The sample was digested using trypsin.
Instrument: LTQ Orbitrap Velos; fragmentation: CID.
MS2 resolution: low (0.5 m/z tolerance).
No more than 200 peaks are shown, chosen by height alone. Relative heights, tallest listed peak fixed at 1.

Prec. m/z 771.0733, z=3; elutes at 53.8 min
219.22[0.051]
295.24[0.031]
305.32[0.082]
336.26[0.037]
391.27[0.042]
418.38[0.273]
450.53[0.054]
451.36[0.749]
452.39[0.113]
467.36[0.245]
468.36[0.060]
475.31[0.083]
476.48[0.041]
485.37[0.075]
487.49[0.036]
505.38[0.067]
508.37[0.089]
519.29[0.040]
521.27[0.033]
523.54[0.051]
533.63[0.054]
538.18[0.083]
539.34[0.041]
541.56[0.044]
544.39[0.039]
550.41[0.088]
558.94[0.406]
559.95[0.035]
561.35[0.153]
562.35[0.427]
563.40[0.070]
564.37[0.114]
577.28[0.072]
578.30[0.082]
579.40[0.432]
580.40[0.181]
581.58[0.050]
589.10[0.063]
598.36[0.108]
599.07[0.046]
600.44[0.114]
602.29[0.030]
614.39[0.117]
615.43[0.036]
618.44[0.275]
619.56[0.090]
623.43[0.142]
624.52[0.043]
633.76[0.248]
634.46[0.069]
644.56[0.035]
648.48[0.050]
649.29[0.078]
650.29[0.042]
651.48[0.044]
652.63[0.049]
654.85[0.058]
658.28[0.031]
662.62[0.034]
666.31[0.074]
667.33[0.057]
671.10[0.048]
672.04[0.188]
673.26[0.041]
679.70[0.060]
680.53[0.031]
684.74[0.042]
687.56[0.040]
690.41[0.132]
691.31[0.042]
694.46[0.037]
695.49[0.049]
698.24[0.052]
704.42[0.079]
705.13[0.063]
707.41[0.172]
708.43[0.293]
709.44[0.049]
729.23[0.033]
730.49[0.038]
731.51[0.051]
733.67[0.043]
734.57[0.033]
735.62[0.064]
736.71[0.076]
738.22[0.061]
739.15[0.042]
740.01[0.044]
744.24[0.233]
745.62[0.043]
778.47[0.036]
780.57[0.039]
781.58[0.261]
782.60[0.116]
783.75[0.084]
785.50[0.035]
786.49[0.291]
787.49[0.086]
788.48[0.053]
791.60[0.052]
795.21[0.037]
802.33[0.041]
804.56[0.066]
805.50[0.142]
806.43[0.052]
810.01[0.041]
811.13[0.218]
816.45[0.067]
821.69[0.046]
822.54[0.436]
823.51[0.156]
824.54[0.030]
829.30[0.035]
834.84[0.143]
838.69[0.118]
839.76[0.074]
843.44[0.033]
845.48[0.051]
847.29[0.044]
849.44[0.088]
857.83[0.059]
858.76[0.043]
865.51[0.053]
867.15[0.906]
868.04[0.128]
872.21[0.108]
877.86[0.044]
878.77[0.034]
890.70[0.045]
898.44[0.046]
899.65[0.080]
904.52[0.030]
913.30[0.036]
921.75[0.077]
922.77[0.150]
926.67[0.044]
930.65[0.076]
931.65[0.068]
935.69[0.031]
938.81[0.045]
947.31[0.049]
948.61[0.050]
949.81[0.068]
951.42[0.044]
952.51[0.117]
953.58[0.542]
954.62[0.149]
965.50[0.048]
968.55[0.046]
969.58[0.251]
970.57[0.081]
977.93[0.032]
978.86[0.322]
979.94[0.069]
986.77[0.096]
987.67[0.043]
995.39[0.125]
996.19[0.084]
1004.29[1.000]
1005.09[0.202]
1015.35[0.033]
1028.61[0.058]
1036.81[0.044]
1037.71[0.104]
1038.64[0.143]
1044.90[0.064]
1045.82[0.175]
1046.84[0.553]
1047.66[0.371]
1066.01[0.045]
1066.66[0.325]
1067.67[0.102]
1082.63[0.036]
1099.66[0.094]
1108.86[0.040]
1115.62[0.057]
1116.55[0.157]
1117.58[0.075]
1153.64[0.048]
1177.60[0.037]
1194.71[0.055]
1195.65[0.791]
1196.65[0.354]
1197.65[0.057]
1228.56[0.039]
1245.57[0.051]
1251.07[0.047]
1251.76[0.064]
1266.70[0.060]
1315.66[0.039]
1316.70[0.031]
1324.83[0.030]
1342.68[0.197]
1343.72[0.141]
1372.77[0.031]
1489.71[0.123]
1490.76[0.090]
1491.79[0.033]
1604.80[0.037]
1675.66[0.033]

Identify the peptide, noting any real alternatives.
(+304.21)-LSIYGDLEFM(+15.99)NEQK(+304.21) [confident]

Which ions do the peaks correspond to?
418.38: b1, 451.36: y1, 452.39: y1 M+1, 505.38: b2, 558.94: y6++, 561.35: y2-H2O, 562.35: y2-NH3, 563.40: y2-NH3 M+1, 579.40: y2, 580.40: y2 M+1, 598.36: b8++, 600.44: b3-H2O, 614.39: y7-H2O++, 618.44: b3, 619.56: b3 M+1, 623.43: y7++, 672.04: b9++, 690.41: y3-H2O, 691.31: y3-H2O M+1, 708.43: y3, 709.44: y3 M+1, 781.58: b4, 782.60: b4 M+1, 805.50: y4-NH3, 806.43: y4-NH3 M+1, 822.54: y4, 823.51: y4 M+1, 838.69: b5 or y11-H2O++, 867.15: b12++, 952.51: y5-NH3, 953.58: b6, 954.62: b6 M+1, 969.58: y5, 970.57: y5 M+1, 1066.66: b7, 1067.67: b7 M+1, 1099.66: y6-NH3, 1116.55: y6, 1117.58: y6 M+1, 1195.65: b8, 1196.65: b8 M+1, 1245.57: y7, 1342.68: b9, 1343.72: b9 M+1, 1489.71: b10, 1490.76: b10 M+1

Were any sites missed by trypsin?
No.